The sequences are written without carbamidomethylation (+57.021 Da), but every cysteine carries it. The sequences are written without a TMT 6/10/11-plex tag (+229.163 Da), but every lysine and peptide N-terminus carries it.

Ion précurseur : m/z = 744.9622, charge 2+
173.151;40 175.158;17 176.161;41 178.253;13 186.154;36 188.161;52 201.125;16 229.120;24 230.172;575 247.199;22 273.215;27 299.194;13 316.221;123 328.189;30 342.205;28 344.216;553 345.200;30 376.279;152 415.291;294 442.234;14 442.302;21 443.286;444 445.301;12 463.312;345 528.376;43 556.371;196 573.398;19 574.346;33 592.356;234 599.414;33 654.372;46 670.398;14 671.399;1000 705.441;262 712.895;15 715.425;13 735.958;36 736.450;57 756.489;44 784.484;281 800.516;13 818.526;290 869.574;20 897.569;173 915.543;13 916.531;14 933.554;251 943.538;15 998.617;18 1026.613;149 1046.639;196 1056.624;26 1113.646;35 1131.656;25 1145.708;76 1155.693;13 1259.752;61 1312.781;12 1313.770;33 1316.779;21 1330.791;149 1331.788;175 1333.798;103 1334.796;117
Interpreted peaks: 376.28: y1 +K, 463.31: y2 +S, 592.36: y3 +E, 705.44: y4 +L, 818.53: y5 +I, 933.55: y6 +D, 1046.64: y7 +I, 1145.71: y8 +V, 344.22: b1 +N, 443.29: b2 +V, 556.37: b3 +I, 671.40: b4 +D, 784.48: b5 +I, 897.57: b6 +L, 1026.61: b7 +E, 1113.65: b8 +S, 445.30: y2-H2O, 574.35: y3-H2O, 800.52: y5-H2O, 915.54: y6-H2O, 916.53: y6-NH3, 654.37: b4-NH3, 316.22: a1, 415.29: a2, 528.38: a3, 756.49: a5, 869.57: a6, 998.62: a7, 735.96: precursor-H2O^2, 736.45: precursor-NH3^2, 201.13: internal-ID-CO, 229.12: internal-ID, 328.19: internal-VID, 342.21: internal-IDI, 230.17: intact tag
Candidate: NVIDILESK
Reliability: 99%
Mods: only the fixed ones
Monoisotopic mass: 1487.8965 Da
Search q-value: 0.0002
Taxon: Desulfitobacterium hafniense
Neutral mass: 1487.910 Da
Order not fixed by the main ion series: none

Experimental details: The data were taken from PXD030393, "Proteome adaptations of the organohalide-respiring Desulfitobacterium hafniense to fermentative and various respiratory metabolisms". Source organism: Desulfitobacterium hafniense DCB-2. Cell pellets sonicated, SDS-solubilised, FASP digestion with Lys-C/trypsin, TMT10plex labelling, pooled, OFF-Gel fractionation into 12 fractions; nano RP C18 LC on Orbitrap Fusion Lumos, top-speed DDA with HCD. Proteins were subjected to digestion with trypsin. The spectra come from Orbitrap Fusion Lumos, and fragmentation was by HCD.